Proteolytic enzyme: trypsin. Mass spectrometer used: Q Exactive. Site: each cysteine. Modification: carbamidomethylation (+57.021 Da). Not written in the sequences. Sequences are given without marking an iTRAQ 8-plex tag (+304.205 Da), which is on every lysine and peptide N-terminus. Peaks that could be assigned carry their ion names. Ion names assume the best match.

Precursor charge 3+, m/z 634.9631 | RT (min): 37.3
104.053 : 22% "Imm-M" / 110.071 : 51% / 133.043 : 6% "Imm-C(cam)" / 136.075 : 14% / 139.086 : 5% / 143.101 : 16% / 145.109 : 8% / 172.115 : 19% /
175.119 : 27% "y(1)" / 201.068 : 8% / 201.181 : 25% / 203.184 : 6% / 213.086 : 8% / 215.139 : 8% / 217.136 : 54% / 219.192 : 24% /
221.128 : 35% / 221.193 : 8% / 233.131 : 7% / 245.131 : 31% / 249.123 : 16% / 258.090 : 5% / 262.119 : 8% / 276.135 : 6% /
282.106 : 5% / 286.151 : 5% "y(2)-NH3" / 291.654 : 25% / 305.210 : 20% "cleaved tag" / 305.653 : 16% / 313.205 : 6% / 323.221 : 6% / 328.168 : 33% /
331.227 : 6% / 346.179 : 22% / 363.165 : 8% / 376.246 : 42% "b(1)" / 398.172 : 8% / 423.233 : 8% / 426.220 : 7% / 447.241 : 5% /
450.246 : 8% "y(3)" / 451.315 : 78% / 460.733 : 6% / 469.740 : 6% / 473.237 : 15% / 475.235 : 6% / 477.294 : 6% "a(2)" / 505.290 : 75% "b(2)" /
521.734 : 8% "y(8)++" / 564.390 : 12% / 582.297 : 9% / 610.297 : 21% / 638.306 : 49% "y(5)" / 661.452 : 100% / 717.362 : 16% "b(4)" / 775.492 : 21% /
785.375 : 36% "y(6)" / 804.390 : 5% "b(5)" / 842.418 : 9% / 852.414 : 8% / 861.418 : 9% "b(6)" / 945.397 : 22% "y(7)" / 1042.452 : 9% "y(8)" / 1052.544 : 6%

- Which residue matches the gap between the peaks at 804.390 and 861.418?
  The residue mass of glycine (G) is 57.021, which matches the gap of 57.028.

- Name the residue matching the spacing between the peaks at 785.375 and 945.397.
  The observed gap, 160.022, agrees with the residue mass of cysteine (C) with carbamidomethylation, 160.031.

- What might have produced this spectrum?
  {"AEPDSGPCFGMFQR": "very high"}

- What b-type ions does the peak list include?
  b1, b2, b4, b5 and b6.

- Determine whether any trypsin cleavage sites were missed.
  None present.

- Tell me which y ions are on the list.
  y1, y3, y5, y6, y7 and y8.